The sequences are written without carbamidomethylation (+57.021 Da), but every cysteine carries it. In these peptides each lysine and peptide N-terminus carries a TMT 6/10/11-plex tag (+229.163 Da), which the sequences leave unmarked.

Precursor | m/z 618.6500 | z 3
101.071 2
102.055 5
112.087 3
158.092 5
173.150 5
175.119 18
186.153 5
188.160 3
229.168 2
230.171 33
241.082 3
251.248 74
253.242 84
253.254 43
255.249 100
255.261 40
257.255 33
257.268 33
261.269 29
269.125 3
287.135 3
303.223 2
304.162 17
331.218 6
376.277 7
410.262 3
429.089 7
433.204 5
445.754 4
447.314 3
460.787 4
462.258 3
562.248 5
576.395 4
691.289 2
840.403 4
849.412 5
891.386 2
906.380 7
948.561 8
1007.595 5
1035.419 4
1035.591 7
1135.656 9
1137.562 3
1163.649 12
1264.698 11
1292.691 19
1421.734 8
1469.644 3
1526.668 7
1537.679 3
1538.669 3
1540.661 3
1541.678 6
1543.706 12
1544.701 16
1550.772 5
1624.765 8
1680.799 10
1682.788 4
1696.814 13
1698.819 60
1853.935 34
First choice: TMKESQEEEER, 99%
Modifications: only the fixed ones; Chemical formula: C70[13C]8H130N18[15N]2O29S; Calculated monoisotopic mass: 1852.9242 Da; Mass error: +2.1 ppm; Share of listed intensity explained: 27%; Backbone bonds with an ion: 10 of 10; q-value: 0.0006; Residues whose order the peaks leave open: none
Interpreted peaks: 175.12 y1 | 304.16 y2 | 433.20 y3 | 562.25 y4 | 691.29 y5 | 906.38 y7 | 1035.42 y8 | 331.22 b1 | 462.26 b2 | 410.26 b3^2 | 948.56 b4 | 1035.59 b5 | 1163.65 b6 | 1292.69 b7 | 1421.73 b8 | 1550.77 b9 | 158.09 y1-NH3 | 287.14 y2-NH3 | 303.22 a1 | 1007.60 a5 | 1135.66 a6 | 1264.70 a7 | 1853.94 p | 101.07 imm(Q) | 102.06 imm(E) | 112.09 imm(R-NH3) | 230.17 tag ion

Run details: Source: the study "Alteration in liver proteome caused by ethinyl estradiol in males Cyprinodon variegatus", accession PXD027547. Sampled organism(s): Cyprinodon variegatus. Sample details: run type: fraction series; material: liver; sex: male; TMT mix: 5 ethinyl estradiol 100 ng/L pools and 5 solvent control (DMSO) pools; time: 7 days exposure. Digestion: trypsin. Acquired on LTQ Orbitrap Elite.